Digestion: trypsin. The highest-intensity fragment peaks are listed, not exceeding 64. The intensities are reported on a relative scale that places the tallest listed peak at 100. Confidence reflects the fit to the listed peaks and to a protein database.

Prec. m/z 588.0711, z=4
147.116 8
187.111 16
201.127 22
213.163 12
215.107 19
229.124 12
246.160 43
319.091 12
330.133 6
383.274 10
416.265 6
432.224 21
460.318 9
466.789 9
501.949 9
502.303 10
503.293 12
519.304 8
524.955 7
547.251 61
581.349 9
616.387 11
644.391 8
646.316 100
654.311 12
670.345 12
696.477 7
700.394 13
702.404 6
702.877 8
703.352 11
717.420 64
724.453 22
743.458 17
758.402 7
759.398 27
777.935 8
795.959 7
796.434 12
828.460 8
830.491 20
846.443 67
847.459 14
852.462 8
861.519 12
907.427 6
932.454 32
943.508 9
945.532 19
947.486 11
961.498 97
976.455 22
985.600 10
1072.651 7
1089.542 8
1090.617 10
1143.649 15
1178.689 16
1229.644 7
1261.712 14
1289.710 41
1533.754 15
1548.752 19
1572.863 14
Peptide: RLIPPFHAASAQLTSLVDADAR
Match probability: 0.99
PTMs: none
Precursor error: -2.0 ppm
Cleavages seen: 13 of 21
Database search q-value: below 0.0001
Order not shown by the fragments: R1-I3, P4-F6, A11-Q12, A19-D20, A21-R22
Annotation:
246.160: y2
432.224: y4
547.251: y5
646.316: y6
759.398: y7
846.443: y8
947.486: y9
383.274: b3
724.453: b6
861.519: b7
502.303: b9²⁺
1090.617: b10
1289.710: b12
501.949: b14³⁺
1143.649: b11-H2O
1572.863: b15-H2O